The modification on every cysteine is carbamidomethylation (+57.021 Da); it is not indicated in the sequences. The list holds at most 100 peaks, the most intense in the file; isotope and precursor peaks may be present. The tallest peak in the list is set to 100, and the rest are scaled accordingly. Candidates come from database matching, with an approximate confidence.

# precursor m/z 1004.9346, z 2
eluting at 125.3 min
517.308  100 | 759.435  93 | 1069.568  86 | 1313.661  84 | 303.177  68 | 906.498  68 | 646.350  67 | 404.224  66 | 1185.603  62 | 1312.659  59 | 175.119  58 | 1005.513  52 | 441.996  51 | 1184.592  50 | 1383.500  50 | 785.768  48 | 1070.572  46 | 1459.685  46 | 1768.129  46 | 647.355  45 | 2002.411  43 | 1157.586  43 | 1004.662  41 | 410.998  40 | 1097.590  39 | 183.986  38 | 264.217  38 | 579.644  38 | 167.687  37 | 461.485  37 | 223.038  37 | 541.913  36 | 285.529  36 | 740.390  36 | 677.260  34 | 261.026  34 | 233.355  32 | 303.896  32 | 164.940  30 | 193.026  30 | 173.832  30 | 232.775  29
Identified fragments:
y1+ +R	175.119
y3+ +GA	303.177
y4+ +T	404.224
y5+ +L	517.308
y6+ +E	646.350
y7+ +L	759.435
y8+ +F	906.498
y9+ +Y	1069.568
y10+ +D	1184.592
y11+ +Q	1312.659
y12+ +M(+15.99)	1459.685
y6+ iso1	647.355
y9+ iso1	1070.572
y10+ iso1	1185.603
y11+ iso1	1313.661
Proposed peptide: SDMDTM(+15.99)QDYFLELTGAR, 0.85; alternatively SDM(+15.99)DTMQDYFLELTGAR, 0.10
Calculated mass: 2007.8554 Da; Intensity explained: 49%; Protein match: Glutaredoxin (thioltransferase) (GLRX, A0A671U4I7); Location: 52-68; Organism: Sparus aurata; Measured neutral mass: 2007.855 Da; Order taken from the database: S1-T5, G15-A16

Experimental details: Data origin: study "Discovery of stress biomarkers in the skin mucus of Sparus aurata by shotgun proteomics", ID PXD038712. The sample was obtained from Sparus aurata. The sample: material: skin mucus; treatment: hypoxia. enzyme=trypsin. Spectrometer: Q Exactive.